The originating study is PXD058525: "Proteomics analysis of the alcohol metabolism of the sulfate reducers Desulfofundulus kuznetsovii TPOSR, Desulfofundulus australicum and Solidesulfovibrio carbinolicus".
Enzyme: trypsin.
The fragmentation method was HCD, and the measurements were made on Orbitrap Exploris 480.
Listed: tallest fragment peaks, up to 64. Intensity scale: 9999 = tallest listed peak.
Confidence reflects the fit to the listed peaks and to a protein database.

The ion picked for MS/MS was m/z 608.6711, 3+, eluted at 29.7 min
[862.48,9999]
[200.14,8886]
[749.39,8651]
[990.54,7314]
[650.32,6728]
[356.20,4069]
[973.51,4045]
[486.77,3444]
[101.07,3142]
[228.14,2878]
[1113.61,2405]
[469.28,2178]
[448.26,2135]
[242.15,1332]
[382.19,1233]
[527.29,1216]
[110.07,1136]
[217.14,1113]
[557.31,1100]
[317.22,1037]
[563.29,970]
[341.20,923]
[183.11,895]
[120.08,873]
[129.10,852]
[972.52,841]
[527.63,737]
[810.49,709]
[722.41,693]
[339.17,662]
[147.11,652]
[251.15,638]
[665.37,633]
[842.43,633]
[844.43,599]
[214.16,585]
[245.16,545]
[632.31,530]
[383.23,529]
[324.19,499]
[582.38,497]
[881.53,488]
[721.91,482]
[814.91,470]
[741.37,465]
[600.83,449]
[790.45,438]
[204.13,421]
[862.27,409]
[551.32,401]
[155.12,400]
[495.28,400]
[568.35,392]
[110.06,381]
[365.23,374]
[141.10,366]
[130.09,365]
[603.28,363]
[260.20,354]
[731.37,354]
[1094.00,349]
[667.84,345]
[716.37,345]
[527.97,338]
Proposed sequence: MLHIAEFTADLIKHGK
P(correct): 0.90
Also possible: none close
Modified residues: none; Calculated mass: 1822.9764 Da; Protein match: Menaquinol oxidoreductase (C3Y92_18540, A0A4P6HUG8); Residues whose order the peaks leave open: M1-L2, A5-F7, D10-L11
Explained peaks:
[862.48,9999] (unknown)
[200.14,8886] (unknown)
[749.39,8651] (unknown)
[990.54,7314] (unknown)
[650.32,6728] (unknown)
[356.20,4069] (unknown)
[973.51,4045] (unknown)
[486.77,3444] (unknown)
[101.07,3142] (unknown)
[228.14,2878] (unknown)
[1113.61,2405] (unknown)
[469.28,2178] (y4)
[448.26,2135] (unknown)
[242.15,1332] (unknown)
[382.19,1233] (b3)
[527.29,1216] (unknown)
[110.07,1136] (Imm-H)
[217.14,1113] (a2)
[557.31,1100] (unknown)
[317.22,1037] (unknown)
[563.29,970] (unknown)
[341.20,923] (y3)
[183.11,895] (unknown)
[120.08,873] (Imm-F)
[129.10,852] (y1-18)
[972.52,841] (unknown)
[527.63,737] (unknown)
[810.49,709] (y7)
[722.41,693] (y13^2+ M+1)
[339.17,662] (b6-18^2+)
[147.11,652] (y1)
[251.15,638] (unknown)
[665.37,633] (y12^2+)
[842.43,633] (b7)
[844.43,599] (unknown)
[214.16,585] (unknown)
[245.16,545] (unknown)
[632.31,530] (unknown)
[383.23,529] (unknown)
[324.19,499] (unknown)
[582.38,497] (y5)
[881.53,488] (y8)
[721.91,482] (y13^2+)
[814.91,470] (unknown)
[741.37,465] (unknown)
[600.83,449] (unknown)
[790.45,438] (y14^2+)
[204.13,421] (y2)
[862.27,409] (unknown)
[551.32,401] (unknown)
[155.12,400] (unknown)
[495.28,400] (b4)
[568.35,392] (unknown)
[110.06,381] (unknown)
[365.23,374] (unknown)
[141.10,366] (unknown)
[130.09,365] (y1-17)
[603.28,363] (unknown)
[260.20,354] (unknown)
[731.37,354] (unknown)
[1094.00,349] (unknown)
[667.84,345] (unknown)
[716.37,345] (unknown)
[527.97,338] (unknown)
Probably co-isolated: NLQLVSDMGLK, charge 2, m/z 609.34; its peaks: 228.14 b2, 260.20 y2, 317.22 y3, 356.20 b3, 448.26 y4, 563.29 y5, 568.35 b5, 650.32 y6, 749.39 y7, 862.48 y8, 990.54 y9